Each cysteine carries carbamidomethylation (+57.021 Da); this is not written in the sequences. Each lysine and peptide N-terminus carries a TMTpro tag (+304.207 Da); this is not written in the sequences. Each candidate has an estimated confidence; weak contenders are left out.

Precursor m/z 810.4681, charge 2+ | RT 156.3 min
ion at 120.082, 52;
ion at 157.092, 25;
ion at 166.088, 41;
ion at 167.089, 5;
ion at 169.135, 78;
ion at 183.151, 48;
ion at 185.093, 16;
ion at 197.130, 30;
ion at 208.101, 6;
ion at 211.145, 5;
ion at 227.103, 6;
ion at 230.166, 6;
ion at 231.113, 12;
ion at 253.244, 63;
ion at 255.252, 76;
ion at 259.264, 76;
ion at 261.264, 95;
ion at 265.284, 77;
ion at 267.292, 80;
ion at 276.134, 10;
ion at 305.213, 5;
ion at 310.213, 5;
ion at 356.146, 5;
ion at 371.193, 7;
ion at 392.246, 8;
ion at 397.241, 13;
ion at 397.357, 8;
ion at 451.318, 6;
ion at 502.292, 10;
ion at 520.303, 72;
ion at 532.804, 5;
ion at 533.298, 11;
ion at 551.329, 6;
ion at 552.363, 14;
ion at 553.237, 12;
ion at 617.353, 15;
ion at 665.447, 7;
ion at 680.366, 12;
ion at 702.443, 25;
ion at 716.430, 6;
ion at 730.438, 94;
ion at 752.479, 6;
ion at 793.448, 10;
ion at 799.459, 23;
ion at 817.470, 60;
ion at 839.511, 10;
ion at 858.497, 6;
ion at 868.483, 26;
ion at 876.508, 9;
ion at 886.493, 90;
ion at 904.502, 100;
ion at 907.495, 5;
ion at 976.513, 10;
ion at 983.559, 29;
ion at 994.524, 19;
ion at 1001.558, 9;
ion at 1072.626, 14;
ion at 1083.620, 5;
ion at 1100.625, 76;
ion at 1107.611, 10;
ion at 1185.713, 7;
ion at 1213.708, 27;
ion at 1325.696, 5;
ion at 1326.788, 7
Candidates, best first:
#1 SQPISSPVILQF (99%)
Modified residues: only the fixed ones
Error: -2.4 ppm
Bond coverage: 11 of 11
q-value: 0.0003
Measured neutral mass: 1618.922 Da
Order not fixed by the main ion series: none
Annotated peaks:
m/z 120.082: imm. F
m/z 166.088: y1
m/z 185.093: int. SP
m/z 211.145: int. PI
m/z 276.134: y2-H2O
m/z 305.213: tag ion
m/z 310.213: int. PVI
m/z 371.193: int. SSPV
m/z 392.246: b1
m/z 397.241: int. SPVI
m/z 502.292: b2-H2O
m/z 520.303: b2
m/z 617.353: b3
m/z 702.443: a4
m/z 716.430: y6
m/z 730.438: b4
m/z 799.459: b5-H2O
m/z 817.470: b5
m/z 876.508: a6
m/z 886.493: b6-H2O
m/z 904.502: b6
m/z 1001.558: b7
m/z 1072.626: a8
m/z 1100.625: b8
m/z 1185.713: a9
m/z 1213.708: b9
m/z 1326.788: b10

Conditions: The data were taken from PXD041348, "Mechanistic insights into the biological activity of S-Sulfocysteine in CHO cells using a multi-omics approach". Organism: Cricetulus griseus. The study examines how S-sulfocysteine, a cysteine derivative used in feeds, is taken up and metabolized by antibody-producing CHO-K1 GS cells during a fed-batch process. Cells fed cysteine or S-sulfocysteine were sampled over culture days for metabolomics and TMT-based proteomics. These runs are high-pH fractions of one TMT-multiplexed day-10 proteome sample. Experimental condition: run type: fraction series; strain: CHO-K1 GS; material: cells; extract: tryptic peptides, high pH reversed-phase fraction; fraction: fraction 3. Enzyme: trypsin. Mass spectrometer: timsTOF Pro.